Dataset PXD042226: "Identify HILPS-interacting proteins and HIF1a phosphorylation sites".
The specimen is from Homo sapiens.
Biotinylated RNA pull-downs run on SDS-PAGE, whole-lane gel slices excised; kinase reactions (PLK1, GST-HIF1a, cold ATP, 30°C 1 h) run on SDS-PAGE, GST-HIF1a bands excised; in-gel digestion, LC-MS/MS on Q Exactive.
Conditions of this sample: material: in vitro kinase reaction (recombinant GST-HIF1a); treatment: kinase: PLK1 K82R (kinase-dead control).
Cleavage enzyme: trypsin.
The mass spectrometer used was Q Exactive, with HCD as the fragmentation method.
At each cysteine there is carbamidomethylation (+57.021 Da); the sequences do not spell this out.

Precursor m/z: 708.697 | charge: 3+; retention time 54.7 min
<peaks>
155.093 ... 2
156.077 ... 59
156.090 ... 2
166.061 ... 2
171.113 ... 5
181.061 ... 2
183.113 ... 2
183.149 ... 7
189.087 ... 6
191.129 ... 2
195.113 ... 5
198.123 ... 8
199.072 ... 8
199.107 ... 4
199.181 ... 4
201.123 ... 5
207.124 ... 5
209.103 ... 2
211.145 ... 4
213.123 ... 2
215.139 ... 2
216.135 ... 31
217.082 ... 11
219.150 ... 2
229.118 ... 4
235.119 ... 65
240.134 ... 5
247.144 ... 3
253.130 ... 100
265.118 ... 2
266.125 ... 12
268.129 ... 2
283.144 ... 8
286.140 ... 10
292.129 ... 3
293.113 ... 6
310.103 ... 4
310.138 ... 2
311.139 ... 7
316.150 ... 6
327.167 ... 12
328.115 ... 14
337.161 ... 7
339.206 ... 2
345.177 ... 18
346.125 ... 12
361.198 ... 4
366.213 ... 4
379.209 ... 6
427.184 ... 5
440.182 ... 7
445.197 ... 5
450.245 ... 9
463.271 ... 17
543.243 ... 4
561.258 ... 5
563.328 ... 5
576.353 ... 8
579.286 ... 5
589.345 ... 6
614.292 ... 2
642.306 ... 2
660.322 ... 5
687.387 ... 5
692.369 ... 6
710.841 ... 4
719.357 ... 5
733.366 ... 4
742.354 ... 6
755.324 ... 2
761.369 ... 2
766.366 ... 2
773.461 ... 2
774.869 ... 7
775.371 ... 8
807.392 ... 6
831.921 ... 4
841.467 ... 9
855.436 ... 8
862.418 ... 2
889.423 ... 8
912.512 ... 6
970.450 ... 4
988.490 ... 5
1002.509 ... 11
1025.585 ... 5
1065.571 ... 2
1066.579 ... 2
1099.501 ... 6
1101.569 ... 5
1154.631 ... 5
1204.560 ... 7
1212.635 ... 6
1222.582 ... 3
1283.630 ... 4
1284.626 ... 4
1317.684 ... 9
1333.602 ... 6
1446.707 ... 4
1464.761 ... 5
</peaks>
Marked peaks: 156.08: y1 +H, 253.13: y2 +P, 366.21: y3 +L, 463.27: y4 +P, 576.35: y5 +L, 841.47: y7 +HQ, 912.51: y8 +A, 1025.59: y9 +L, 1154.63: y10 +E, 1317.68: y11 +Y, 1464.76: y12 +F, 216.14: b2 +SK, 345.18: b3 +E, 561.26: b5 +SE, 660.32: b6 +V, 807.39: b7 +F, 970.45: b8 +Y, 1099.50: b9 +E, 1283.63: b11 +LA, 642.31: b11(2+), 710.84: b12(2+) +H, 774.87: b13(2+) +Q, 235.12: y2-H2O, 687.39: y6-NH3, 198.12: b2-H2O, 199.11: b2-NH3, 327.17: b3-H2O, 543.24: b5-H2O, 766.37: b13-NH3(2+), 183.15: internal LP-CO, 189.09: internal ES-CO, 199.07: internal ES-H2O, 201.12: internal EV-CO, 209.10: internal AH, 211.15: internal LP, 217.08: internal ES, 219.15: internal VF-CO, 229.12: internal EV, 247.14: internal VF, 265.12: internal YE-CO, 266.13: internal HQ, 283.14: internal FY-CO, 293.11: internal YE, 311.14: internal FY, 316.15: internal SEV, 328.12: internal ESE-H2O, 337.16: internal AHQ, 346.13: internal ESE, 379.21: internal HQL, 440.18: internal FYE, 445.20: internal ESEV, 450.25: internal LAHQ, 775.37: b13(2+) isotope, 1284.63: b11 isotope
Ranking:
* SKESEVFYELAHQLPLPH, high
Modifications: none
Molecular formula: C98H146N24O29
Calculated mass: 2123.0688 Da
Explained intensity: 75%
Protein match: Hypoxia-inducible factor 1-alpha (HIF1A, Q16665)
Observed mass: 2123.069 Da
Specificity: one end was not made by the enzyme